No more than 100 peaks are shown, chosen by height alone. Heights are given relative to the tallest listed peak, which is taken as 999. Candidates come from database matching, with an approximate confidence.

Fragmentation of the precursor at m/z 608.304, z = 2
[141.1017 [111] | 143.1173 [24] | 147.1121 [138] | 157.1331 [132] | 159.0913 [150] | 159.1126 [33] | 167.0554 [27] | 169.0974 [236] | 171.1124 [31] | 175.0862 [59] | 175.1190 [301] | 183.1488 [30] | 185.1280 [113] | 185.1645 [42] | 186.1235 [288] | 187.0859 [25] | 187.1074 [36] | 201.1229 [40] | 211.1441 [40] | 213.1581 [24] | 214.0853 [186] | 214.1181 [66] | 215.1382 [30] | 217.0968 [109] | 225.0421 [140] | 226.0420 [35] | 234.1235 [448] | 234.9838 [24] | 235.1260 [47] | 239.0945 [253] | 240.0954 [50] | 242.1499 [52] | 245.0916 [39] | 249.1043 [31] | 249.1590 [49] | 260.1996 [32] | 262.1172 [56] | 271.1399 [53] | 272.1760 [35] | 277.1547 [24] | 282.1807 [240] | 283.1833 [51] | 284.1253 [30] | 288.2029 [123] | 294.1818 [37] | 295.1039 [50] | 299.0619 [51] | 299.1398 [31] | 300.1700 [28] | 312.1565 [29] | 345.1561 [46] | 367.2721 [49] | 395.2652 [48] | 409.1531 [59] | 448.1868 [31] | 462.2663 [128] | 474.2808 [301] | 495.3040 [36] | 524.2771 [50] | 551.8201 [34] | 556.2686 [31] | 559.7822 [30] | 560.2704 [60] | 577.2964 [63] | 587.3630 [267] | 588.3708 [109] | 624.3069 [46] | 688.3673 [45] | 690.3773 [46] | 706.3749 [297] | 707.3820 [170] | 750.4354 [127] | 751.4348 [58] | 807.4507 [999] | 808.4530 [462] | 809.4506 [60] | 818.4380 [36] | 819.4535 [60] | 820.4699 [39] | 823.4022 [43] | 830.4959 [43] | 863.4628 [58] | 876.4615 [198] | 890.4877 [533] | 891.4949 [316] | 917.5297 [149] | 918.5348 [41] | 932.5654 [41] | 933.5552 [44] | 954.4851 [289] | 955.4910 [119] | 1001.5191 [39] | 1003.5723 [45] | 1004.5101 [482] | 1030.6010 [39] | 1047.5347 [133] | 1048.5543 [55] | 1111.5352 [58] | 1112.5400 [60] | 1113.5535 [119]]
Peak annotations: 175.1190 = y1 +R, 288.2029 = y2 +I, 474.2808 = y3 +W, 587.3630 = y4 +L, 294.1818 = y4^2, 750.4354 = y5 +Y, 807.4507 = y6 +G, 954.4851 = y7 +M(ox), 262.1172 = b2 +NF, 409.1531 = b3 +M(ox), 890.4877 = y7-CH4SO, 245.0916 = b2-NH3, 345.1561 = b3-CH4SO, 234.1235 = a2, 159.0913 = imm W, 235.1260 = a2 M+1, 588.3708 = y4 M+1, 751.4348 = y5 M+1, 808.4530 = y6 M+1, 809.4506 = y6 M+2, 891.4949 = y7-CH4SO M+1, 955.4910 = y7 M+1
Possible peptides:
- NFM(ox)GYLWIR - firm, 99%
Modified residues: oxidation on M3
Formula: C58H82N14O13S
Calculated mass: 1214.5907 Da
Intensity explained: 45%
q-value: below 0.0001
Observed mass: 1214.593 Da
Stretches of unproven order: N1-F2

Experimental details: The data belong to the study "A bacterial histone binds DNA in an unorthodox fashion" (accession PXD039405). Experimental condition: organism: Bdellovibrio bacteriovorus; material: cells; extract: whole cell extract; method: Q Exactive, HCD, 120 min gradient. The enzyme used for digestion was trypsin. Precursors were fragmented using HCD.